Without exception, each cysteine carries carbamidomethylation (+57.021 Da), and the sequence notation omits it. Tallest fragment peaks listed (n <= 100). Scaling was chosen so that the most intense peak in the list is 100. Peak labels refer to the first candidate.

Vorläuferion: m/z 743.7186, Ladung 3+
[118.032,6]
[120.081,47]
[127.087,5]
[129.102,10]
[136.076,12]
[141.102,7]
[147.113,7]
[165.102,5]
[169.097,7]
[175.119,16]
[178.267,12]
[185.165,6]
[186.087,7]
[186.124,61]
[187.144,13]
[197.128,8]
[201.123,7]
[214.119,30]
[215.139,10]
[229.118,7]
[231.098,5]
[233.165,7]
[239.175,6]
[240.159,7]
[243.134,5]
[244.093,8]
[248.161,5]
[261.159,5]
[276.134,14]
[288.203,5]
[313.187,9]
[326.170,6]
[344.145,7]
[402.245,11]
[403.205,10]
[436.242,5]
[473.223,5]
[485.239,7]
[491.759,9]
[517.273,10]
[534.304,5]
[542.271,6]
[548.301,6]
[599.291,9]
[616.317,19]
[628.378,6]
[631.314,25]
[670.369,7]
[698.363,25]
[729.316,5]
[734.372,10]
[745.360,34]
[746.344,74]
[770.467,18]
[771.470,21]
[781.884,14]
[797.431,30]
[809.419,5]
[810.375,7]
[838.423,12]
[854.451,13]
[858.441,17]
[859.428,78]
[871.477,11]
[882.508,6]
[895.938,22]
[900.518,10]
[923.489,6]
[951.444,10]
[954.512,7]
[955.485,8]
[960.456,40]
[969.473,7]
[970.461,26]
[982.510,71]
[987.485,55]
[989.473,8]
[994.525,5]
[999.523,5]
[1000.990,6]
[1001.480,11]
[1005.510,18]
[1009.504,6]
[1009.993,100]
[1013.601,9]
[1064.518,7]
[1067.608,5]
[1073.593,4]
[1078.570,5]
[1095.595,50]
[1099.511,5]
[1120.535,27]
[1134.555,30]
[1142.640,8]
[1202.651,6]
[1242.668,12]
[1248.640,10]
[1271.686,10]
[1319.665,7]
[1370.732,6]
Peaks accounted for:
ion	m/z
imm(F)	120.081
y1	175.119
int(GQ)	186.087
int(ID-CO)	201.123
int(ID)	229.118
int(LF-CO)	233.165
int(LF)	261.159
int(FQ)	276.134
y2	288.203
int(GVVG)	313.187
y3	402.245
y8-H2O++	485.239
b10++	491.759
y4	517.273
b5	542.271
b11++	548.301
b6	599.291
y5	631.314
a7	670.369
b7	698.363
y6-NH3	729.316
y6	746.344
b8	797.431
b9	854.451
y7	859.428
a10	954.512
y8-H2O	969.473
y8-NH3	970.461
b10	982.510
y8	987.485
b11-NH3	1078.570
b11	1095.595
y9	1134.555
b12	1242.668
b13	1370.732
Proposed sequence: ASFVHGVVGQLFQIDNDNIR
Posterior probability: 0.99
Close rivals: none
Mods: none
Chemical formula: C99H153N29O30
Precursor error: +0.1 ppm
Share of listed intensity explained: 47%
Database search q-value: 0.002
Species: Saccharomyces cerevisiae
Observed mass: 2228.134 Da
Specificity: one end was not made by the enzyme
Residues whose order the peaks leave open: A1-H5

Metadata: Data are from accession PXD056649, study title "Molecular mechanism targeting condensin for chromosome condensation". The sample is from Saccharomyces cerevisiae. Purified proteins crosslinked with BS3 (or EDC/NHS), resolved by SDS-PAGE, bands reduced, alkylated, digested with GluC plus trypsin or trypsin only; EASY-Spray 50 cm C18 nanoLC, Orbitrap Fusion Lumos, high/high MS and MS2 in Orbitrap. Protein digestion was performed with trypsin. Instrument of acquisition: Orbitrap Fusion Lumos.